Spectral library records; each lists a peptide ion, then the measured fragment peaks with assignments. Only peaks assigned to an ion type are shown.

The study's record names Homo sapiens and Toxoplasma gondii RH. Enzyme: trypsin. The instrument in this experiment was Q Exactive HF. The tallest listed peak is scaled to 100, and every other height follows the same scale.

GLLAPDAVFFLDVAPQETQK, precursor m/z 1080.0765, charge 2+
BEGIN PEAKS
* m/z: 171.113 | I: 2 (b2)
* m/z: 213.088 | I: 2 (internal-PD)
* m/z: 284.125 | I: 5 (internal-APD)
* m/z: 376.221 | I: 2 (y3)
* m/z: 383.193 | I: 6 (internal-PDAV)
* m/z: 456.207 | I: 1 (internal-PQET)
* m/z: 487.247 | I: 1 (y4-H2O)
* m/z: 505.261 | I: 4 (y4)
* m/z: 523.257 | I: 1 (internal-FFLD)
* m/z: 530.263 | I: 3 (internal-PDAVF)
* m/z: 584.268 | I: 3 (internal-PQETQ)
* m/z: 616.292 | I: 2 (y5-NH3)
* m/z: 633.326 | I: 2 (y5)
* m/z: 677.335 | I: 5 (internal-PDAVFF)
* m/z: 712.360 | I: 9 (y6-H2O)
* m/z: 719.405 | I: 2 (b8-H2O)
* m/z: 730.374 | I: 100 (y6)
* m/z: 783.398 | I: 7 (y7-H2O)
* m/z: 801.412 | I: 42 (y7)
* m/z: 900.477 | I: 20 (y8)
* m/z: 1015.507 | I: 41 (y9)
* m/z: 1128.590 | I: 32 (y10)
* m/z: 1275.665 | I: 36 (y11)
* m/z: 1422.723 | I: 59 (y12)
* m/z: 1804.911 | I: 24 (y16)
END PEAKS
Probability correct: 99%

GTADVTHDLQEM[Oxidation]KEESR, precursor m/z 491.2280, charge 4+
BEGIN PEAKS
* m/z: 110.072 | I: 21 (imm H)
* m/z: 159.077 | I: 13 (b2)
* m/z: 175.119 | I: 36 (y1)
* m/z: 262.152 | I: 31 (y2)
* m/z: 391.195 | I: 29 (y3)
* m/z: 398.189 | I: 13 (y6^2)
* m/z: 475.229 | I: 13 (p-CH4SO^4)
* m/z: 520.237 | I: 100 (y4)
* m/z: 608.794 | I: 43 (y10-CH4SO^2)
* m/z: 640.796 | I: 22 (y10^2)
* m/z: 648.333 | I: 67 (y5)
* m/z: 677.321 | I: 90 (y11-CH4SO^2)
* m/z: 709.330 | I: 37 (y11^2)
* m/z: 727.850 | I: 47 (y12-CH4SO^2)
* m/z: 731.366 | I: 59 (y6-CH4SO)
* m/z: 759.855 | I: 49 (y12^2)
* m/z: 809.381 | I: 33 (y13^2)
* m/z: 860.411 | I: 42 (y7-CH4SO)
* m/z: 924.411 | I: 22 (y7)
* m/z: 988.470 | I: 29 (y8-CH4SO)
* m/z: 1101.555 | I: 40 (y9-CH4SO)
* m/z: 1216.590 | I: 72 (y10-CH4SO)
END PEAKS
Probability correct: 99%